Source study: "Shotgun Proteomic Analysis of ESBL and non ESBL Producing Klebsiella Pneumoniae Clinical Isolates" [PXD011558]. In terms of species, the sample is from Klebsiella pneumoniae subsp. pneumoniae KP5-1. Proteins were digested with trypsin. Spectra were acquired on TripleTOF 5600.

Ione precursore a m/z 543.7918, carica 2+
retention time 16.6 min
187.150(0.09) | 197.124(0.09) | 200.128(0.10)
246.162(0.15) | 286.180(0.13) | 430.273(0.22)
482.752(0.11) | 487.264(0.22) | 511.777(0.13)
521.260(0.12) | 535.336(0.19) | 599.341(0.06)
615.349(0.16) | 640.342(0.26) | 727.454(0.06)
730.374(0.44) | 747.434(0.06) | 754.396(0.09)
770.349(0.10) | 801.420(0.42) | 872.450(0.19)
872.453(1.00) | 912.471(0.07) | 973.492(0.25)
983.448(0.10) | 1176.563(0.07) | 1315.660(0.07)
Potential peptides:
1. ITAADNAAIAR	0.99
Modifications: none
Monoisotopic mass: 1085.5829 Da
Precursor mass error: -12.8 ppm
Explained intensity: 66%
Precursor neutral mass: 1085.569 Da
Order not shown by the fragments: N6-A7, A8-I9
Assignments: 246.162 y2, 430.273 y4, 615.349 y6, 730.374 y7, 801.420 y8, 872.453 y9, 973.492 y10, 487.264 y10^2, 286.180 b3, 912.471 b10, 197.124 b2-H2O, 187.150 a2